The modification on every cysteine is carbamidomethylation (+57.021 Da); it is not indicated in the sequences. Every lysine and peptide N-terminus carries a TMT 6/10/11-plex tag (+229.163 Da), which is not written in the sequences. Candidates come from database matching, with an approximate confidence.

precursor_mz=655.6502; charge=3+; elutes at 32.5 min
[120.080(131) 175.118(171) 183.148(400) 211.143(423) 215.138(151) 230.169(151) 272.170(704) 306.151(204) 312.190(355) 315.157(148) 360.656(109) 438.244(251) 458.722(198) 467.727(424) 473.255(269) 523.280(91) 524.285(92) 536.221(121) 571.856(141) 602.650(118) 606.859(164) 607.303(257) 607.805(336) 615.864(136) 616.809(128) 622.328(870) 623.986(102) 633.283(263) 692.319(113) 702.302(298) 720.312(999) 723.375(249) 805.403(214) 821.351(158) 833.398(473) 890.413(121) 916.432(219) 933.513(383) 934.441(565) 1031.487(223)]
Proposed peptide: NECSITPLTPSPS[Phospho]PR
Match probability: 0.98
Modified residues: phosphorylation on S13 | Calculated monoisotopic mass: 1963.9277 Da | Precursor mass error: +0.5 ppm | Intensity explained: 72% | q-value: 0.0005 | Protein match: HSPA12B (hspa12b, Q0R4G9) | Stretches of unproven order: N1-E2, P7-L8, P10-S11, P12-S13
Fragment ions:
720.31 → b4
622.33 → y6-H3PO4
272.17 → y2
934.44 → b6
833.40 → b5
211.14 → internal PL
183.15 → internal PL-CO
933.51 → y9-H3PO4
312.19 → internal ITP
702.30 → b4-H2O
473.26 → b2
633.28 → b3
438.24 → y4-H3PO4
723.38 → y7-H3PO4
916.43 → b6-H2O
805.40 → a5
175.12 → y1
821.35 → y7
230.17 → intact tag
215.14 → internal IT
536.22 → y4
692.32 → a4
360.66 → y6^2

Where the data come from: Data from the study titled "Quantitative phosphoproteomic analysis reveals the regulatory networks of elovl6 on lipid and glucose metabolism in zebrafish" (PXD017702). The biological source of the sample is Danio rerio. Conditions of this sample: material: liver; extract: IMAC phosphopeptide enrichment; tmt mix: wild type and elovl6 knockout livers. The digest was prepared with trypsin. Instrument: Q Exactive Plus, HCD.